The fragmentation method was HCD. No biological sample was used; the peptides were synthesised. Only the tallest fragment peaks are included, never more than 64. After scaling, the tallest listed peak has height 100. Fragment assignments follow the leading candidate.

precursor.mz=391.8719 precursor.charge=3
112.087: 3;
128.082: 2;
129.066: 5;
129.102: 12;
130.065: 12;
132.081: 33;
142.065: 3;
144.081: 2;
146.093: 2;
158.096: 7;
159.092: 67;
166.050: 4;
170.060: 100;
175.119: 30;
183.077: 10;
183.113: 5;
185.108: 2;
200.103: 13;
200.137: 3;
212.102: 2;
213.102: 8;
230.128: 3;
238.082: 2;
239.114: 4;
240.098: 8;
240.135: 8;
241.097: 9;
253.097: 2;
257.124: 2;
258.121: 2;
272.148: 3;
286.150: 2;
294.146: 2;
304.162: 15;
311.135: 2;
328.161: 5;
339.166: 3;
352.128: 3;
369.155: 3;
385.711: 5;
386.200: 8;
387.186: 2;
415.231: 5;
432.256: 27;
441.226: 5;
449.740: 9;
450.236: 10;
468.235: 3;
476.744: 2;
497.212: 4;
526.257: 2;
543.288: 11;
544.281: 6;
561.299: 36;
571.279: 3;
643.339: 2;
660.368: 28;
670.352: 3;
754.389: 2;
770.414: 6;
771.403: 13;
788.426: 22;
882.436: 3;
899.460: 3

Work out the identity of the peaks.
{"y1": 175.119, "y2": 304.162, "y3": 432.256, "y4": 561.299, "y5": 660.368, "y6": 788.426, "b2": 258.121, "y2-H2O": 286.150, "y3-NH3": 415.231, "y4-H2O": 543.288, "y4-H2O^2": 272.148, "y5-NH3": 643.339, "y6-H2O": 770.414, "y6-NH3": 771.403, "y6-H2O^2": 385.711, "y7-NH3": 899.460, "y7-H2O^2": 449.740, "y7-NH3^2": 450.236, "b3-NH3": 369.155, "b4-NH3": 497.212, "a2": 230.128, "prec-NH3^3": 386.200, "int AQ": 200.103, "int QQ": 257.124, "int AQQ": 328.161, "int EKE": 387.186, "Imm-R-NH3": 112.087, "Imm-W": 159.092}

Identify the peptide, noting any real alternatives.
WAQQVEKER (confidence 0.99)

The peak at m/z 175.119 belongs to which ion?
The peak at m/z 175.119 is y1: the last residue (R), charge 1+.

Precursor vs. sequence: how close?
Calculation gives m/z 391.8719, hence an error of 0.0 ppm.